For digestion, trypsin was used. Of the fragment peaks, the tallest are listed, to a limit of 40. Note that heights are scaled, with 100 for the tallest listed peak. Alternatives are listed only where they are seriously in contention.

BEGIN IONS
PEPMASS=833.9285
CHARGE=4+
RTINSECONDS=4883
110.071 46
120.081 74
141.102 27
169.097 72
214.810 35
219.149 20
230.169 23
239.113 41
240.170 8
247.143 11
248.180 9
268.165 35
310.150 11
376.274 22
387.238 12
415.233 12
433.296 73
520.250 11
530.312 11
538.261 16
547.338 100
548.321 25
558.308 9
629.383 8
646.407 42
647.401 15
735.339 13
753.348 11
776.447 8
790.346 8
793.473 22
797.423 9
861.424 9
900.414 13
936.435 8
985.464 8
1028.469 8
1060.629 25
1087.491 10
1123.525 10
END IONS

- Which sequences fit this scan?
  HTAIDGGTFQNEITDRNVM(ox)GVPAVFVNGK(tmt)
Confidence in the match: 99%

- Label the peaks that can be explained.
  y3: 547.338
imm. F: 120.081
y2: 433.296
int(PA): 169.097
imm. H: 110.071
y4: 646.407
b2: 239.113
int(VPA): 268.165
int(PA-CO): 141.102
y8: 1060.629
whole tag: 230.169
y1: 376.274
y5: 793.473
int(VF-CO): 219.149
b5: 538.261
b8-H2O: 735.339
b9: 900.414
int(PAVF): 415.233
b8: 753.348
b3: 310.150
y3-NH3: 530.312
b5-H2O: 520.250
int(VF): 247.143
b20^2: 1087.491
b18^2: 985.464
b10: 1028.469
y4-NH3: 629.383
y5-NH3: 776.447